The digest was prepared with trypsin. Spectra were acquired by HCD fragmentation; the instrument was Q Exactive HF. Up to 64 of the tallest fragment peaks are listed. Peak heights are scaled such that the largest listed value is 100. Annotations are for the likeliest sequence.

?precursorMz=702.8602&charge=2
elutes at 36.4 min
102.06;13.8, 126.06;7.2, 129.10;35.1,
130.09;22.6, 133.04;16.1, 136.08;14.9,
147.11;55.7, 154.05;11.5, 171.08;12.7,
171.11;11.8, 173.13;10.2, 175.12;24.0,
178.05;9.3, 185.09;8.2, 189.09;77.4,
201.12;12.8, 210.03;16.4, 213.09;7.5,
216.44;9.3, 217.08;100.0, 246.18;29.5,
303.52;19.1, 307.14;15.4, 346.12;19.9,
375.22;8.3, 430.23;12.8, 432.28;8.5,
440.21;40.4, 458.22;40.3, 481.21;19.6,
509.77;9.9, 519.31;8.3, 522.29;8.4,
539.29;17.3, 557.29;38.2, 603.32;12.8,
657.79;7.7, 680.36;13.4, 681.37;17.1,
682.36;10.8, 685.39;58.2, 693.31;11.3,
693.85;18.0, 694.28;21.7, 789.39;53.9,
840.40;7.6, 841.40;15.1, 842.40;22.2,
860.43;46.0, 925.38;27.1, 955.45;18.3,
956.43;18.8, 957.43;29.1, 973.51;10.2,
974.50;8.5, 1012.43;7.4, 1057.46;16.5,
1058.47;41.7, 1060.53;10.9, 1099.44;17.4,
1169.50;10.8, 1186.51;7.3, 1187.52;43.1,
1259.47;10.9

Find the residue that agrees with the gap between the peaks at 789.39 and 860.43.
The two peaks differ by 71.04; this matches alanine (A), residue mass 71.04.

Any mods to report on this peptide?
No modification to report.

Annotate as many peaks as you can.
imm. E = 102.06, b2 = 171.11, y1 = 175.12, y6 = 603.32, precursor-H2O++ = 693.85, y8 = 789.39, y9 = 860.43, y10 = 973.51, y11 = 1060.53

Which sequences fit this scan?
IGSSSLAGESGGLNR - almost certain
Likely co-fragmented peptide: SEETDC[Carbamidomethyl]GTFEVK [z=2] - y1 = 147.11, b2 = 217.08, y2 = 246.18, b3 = 346.12, y3 = 375.22, y4 = 522.29, y6 = 680.36